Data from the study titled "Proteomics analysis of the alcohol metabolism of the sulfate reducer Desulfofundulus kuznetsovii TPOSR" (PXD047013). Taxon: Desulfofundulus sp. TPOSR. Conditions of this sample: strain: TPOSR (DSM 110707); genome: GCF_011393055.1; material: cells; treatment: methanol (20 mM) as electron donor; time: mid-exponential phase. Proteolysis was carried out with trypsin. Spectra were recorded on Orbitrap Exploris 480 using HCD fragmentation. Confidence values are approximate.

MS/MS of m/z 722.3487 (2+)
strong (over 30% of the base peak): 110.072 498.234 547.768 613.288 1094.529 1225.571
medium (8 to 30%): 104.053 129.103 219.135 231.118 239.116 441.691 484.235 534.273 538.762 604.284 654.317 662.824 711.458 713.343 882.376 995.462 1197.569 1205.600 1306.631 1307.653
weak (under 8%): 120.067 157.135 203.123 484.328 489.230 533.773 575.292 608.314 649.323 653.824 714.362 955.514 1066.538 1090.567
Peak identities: 120.07 -> y1 +T, 219.14 -> y2 +V, 1090.57 -> y10, 1205.60 -> y11 +D, 1306.63 -> y12 +T, 653.82 -> y12 2+, 239.12 -> b2 +HT, 882.38 -> b8, 441.69 -> b8 2+, 995.46 -> b9 +I, 498.23 -> b9 2+, 1094.53 -> b10 +V, 547.77 -> b10 2+, 1225.57 -> b11 +M, 613.29 -> b11 2+, 662.82 -> b12 2+ +V, 489.23 -> b9-H2O 2+, 538.76 -> b10-H2O 2+, 604.28 -> b11-H2O 2+, 1066.54 -> a10, 1197.57 -> a11, 713.34 -> precursor-H2O 2+, 203.12 -> internal-VM-CO, 231.12 -> internal-VM, 104.05 -> imm. M, 110.07 -> imm. H
Plausible peptides:
  HTDGDRAEIVMVT (prob. 0.90)
Modified residues: none
Chemical formula: C59H98N18O22S
Mass error: +0.3 ppm
Bonds covered: 8 of 12
Measured neutral mass: 1442.683 Da